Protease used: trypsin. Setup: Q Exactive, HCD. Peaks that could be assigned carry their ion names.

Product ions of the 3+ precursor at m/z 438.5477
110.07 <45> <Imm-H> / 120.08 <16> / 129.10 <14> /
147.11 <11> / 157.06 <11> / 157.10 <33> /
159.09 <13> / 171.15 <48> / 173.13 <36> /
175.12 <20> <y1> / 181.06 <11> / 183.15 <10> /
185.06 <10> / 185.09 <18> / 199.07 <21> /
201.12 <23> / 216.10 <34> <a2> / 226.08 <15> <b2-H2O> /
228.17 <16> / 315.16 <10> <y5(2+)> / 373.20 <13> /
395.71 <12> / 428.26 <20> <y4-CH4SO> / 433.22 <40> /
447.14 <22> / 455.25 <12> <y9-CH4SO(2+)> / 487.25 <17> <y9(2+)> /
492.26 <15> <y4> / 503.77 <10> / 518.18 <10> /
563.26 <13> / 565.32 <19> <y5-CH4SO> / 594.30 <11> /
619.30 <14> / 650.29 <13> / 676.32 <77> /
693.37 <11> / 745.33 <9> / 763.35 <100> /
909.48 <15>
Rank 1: NEPSGSLHGLM(ox)R
P(correct): 0.90
Modified residues: oxidation on M11 | Bond coverage: 4 of 11 | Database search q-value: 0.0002 | Measured neutral mass: 1312.621 Da | Residues whose order the peaks leave open: N1-P3, S4-L7, G9-M11